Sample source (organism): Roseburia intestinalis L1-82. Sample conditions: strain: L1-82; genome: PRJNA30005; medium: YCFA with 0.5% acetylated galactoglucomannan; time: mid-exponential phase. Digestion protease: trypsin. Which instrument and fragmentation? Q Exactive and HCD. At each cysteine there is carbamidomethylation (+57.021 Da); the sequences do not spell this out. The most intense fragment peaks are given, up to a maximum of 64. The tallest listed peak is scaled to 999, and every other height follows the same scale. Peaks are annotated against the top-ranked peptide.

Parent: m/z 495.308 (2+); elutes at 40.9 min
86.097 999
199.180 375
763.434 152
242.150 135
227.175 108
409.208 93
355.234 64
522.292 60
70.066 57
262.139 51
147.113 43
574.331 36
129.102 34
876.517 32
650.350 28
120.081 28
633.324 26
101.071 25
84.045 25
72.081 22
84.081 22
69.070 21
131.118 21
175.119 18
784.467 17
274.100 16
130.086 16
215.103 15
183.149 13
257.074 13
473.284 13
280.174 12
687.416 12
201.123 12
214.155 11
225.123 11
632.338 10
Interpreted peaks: y1 +K = 147.113, y2 +D = 262.139, y3 +F = 409.208, y4 +I = 522.292, y5 +Q = 650.350, y6 +L = 763.434, y7 +I = 876.517, b2 +II = 227.175, y1-18 = 129.102, y1-17 = 130.086, y5-18 = 632.338, y5-17 = 633.324, a2 = 199.180, internal-LQ-28 = 214.155, internal-LQ = 242.150, internal-ILQ = 355.234, immonium Q-17 = 84.045, immonium K-17 = 84.081, immonium L/I = 86.097, immonium Q = 101.071, immonium F = 120.081
Top hit: IILQIFDK
Est. probability: 99%
Modifications: none
Molecular formula: C48H80N10O12
Source protein: Ion-translocating oxidoreductase complex subunit C (rnfC, C7GDH5)
Looks chimeric with: LLGSLQSPITNLAR, 3+, precursor 494.96. Ions: y1 = 175.119, y4 = 473.284, y5 = 574.331, y6 = 687.416, y7 = 784.467